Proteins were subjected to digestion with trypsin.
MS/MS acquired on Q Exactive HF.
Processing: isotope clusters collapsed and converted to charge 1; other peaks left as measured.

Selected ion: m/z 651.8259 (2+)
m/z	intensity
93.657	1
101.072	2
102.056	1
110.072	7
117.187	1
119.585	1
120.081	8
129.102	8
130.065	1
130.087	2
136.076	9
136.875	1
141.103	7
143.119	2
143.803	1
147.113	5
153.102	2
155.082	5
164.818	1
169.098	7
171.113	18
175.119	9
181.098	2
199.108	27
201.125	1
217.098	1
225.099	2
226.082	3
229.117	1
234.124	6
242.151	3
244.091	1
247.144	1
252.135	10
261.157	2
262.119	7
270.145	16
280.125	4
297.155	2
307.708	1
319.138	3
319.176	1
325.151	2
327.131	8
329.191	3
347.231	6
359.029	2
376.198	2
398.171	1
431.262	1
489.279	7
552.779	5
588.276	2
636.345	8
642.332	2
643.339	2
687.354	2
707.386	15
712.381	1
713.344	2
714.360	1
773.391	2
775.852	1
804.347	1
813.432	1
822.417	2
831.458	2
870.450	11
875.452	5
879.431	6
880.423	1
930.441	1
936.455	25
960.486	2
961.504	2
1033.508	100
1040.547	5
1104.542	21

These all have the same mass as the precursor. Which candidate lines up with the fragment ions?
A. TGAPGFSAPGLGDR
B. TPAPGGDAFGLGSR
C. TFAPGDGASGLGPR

Answer: B (TPAPGGDAFGLGSR). Ion types: b and y; matched: 1 for A, 13 for B and 3 for C.

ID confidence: 99%
Interpreted peaks:
1033.508 y_11
199.108 b_2
936.455 y_10
1104.542 y_12
171.113 a_2
270.145 b_3
707.386 y_7
252.135 b_3-H2O
175.119 y_1
327.131 int. PGGD
120.081 imm. F
636.345 y_6
169.098 int. PA
141.103 int. PA-CO
489.279 y_5
879.431 y_9
155.082 int. PG
552.779 y_12++
242.151 a_3
181.098 b_2-H2O
822.417 y_8
319.176 y_3
244.091 int. GDA
398.171 int. PGGDA